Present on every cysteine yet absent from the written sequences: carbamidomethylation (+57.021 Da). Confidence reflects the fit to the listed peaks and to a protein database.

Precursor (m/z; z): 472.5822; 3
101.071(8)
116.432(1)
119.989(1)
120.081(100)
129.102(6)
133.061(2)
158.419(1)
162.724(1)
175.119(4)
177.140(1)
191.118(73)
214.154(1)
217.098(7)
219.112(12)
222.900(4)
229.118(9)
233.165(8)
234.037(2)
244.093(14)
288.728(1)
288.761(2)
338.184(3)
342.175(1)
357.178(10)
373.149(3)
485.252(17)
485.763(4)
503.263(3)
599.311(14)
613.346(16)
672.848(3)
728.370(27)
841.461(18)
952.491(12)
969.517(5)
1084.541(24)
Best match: AFLDQLDKFYR (secure)
PTMs: none
Chemical formula: C67H98N16O18
Precursor error: +0.2 ppm
Intensity explained: 88%
Backbone bonds with an ion: 10 of 10
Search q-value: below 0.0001
Taxon: Nitrososphaera viennensis
Observed mass: 1414.725 Da
Order not fixed by the main ion series: none
Assigned peaks:
  101.071 imm. Q
  120.081 imm. F
  175.119 y1
  191.118 a2
  219.112 b2
  229.118 internal LD
  244.093 internal DQ
  338.184 y2
  357.178 internal LDQ
  485.252 y3
  599.311 y9++
  613.346 y4
  672.848 y10++
  728.370 y5
  841.461 y6
  952.491 y7-NH3
  969.517 y7
  1084.541 y8

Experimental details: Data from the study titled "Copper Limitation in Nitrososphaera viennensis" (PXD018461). The sample under study is from Nitrososphaera viennensis EN76. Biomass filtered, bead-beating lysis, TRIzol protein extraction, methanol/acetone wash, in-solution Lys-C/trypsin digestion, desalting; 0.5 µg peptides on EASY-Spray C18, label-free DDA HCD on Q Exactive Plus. Conditions of this sample: strain: EN76; material: cells; treatment: copper limitation (TETA chelator); time: 13 days; extract: TRIzol protein extract. Proteins were digested with trypsin. Acquisition was done on Q Exactive Plus. Processing: isotope clusters collapsed and converted to charge 1; other peaks left as measured.